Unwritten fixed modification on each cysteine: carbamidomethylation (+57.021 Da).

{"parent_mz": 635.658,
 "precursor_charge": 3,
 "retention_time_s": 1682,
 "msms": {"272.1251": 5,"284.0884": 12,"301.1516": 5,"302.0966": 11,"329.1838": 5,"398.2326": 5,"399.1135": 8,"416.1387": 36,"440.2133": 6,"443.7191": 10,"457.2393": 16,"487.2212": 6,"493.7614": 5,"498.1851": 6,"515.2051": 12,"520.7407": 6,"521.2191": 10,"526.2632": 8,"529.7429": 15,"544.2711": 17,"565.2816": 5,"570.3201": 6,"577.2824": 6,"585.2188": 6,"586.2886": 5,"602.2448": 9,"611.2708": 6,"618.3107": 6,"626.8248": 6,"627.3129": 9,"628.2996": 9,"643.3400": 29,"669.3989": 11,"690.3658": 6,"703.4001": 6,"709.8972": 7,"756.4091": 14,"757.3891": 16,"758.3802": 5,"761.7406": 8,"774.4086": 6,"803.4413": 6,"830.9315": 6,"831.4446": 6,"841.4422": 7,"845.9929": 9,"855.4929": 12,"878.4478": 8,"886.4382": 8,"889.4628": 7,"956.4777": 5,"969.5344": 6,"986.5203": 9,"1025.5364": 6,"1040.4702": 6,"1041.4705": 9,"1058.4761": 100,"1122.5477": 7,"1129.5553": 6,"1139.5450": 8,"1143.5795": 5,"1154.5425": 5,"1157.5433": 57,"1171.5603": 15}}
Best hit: LMLFHNYPGETVDQLK
Assignment confidence: fairly confident, 90%
Chemical formula: C87H133N21O25S
Calculated mass: 1903.9502 Da
Matched intensity: 5%
Bonds covered: 4 of 15
Protein match: Radical SAM protein (HNV28_01370, A0A7Y4ID24)
Position in protein: 454-469
Observed mass: 1903.952 Da
Order taken from the database: L1-M2, L3-Y7, G9-E10, T11-K16
Fragment assignments:
  493.7614 y9^2+
  703.4001 y6
  830.9315 y14^2+
  889.4628 y8
  986.5203 y9

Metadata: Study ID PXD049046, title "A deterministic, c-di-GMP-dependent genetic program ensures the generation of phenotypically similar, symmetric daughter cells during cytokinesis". Organism: Myxococcus xanthus. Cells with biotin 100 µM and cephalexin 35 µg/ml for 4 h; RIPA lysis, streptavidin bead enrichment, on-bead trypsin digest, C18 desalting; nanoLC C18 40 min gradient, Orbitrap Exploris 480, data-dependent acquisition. Sample conditions: material: cells; treatment: biotin 100 µM and cephalexin 35 µg/ml; time: 4 h; medium: 1% CTT liquid medium; extract: streptavidin enrichment of biotinylated proteins, on-bead tryptic digest. The peptides come from proteins digested with trypsin. Mass spectrometer: Orbitrap Exploris 480. Fragmentation method: HCD.